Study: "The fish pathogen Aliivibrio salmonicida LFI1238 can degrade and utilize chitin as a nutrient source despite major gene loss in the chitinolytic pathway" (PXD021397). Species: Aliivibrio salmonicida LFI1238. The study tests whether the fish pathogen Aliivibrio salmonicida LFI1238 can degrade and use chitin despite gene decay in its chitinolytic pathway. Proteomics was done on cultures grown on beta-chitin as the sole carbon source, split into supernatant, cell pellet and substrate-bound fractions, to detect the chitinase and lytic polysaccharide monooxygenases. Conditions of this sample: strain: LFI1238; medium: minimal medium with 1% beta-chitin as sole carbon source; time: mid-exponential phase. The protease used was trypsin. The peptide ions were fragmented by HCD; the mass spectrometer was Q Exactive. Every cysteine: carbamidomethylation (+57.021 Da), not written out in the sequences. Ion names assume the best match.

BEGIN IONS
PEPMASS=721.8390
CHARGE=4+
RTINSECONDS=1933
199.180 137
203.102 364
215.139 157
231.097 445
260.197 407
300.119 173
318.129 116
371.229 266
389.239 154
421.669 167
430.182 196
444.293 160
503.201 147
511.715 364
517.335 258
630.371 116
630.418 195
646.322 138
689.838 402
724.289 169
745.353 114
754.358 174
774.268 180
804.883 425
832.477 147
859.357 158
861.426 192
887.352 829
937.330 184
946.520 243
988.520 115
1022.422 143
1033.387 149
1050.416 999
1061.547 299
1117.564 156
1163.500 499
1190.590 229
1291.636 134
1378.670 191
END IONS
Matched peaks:
- 260.197: y2
- 389.239: y3
- 517.335: y4
- 630.418: y5
- 832.477: y7
- 946.520: y8
- 1061.547: y9
- 1190.590: y10
- 1291.636: y11
- 646.322: y11++
- 1378.670: y12
- 689.838: y12++
- 754.358: y13++
- 804.883: y14++
- 861.426: y15++
- 724.289: b6
- 887.352: b7
- 1050.416: b8
- 1163.500: b9
- 371.229: y3-H2O
- 745.353: y13-H2O++
- 1033.387: b8-NH3
- 859.357: a7
- 1022.422: a8
- 203.102: int(TE-CO)
- 215.139: int(IT)
- 231.097: int(TE)
- 300.119: int(TES-H2O)
- 318.129: int(TES)
Possible sequences: {"IDEHDNYYIITESTEDNSDIKEIK": 0.99}
Modifications: none; Monoisotopic mass: 2883.3298 Da; Intensity explained: 81%; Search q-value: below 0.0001; From protein: Exported protein, putative phage protein (VSAL_I1922, B6EGM7); Protein positions: 195-218; Neutral mass: 2883.327 Da; Residues whose order the peaks leave open: I1-N6, S18-D19, I23-K24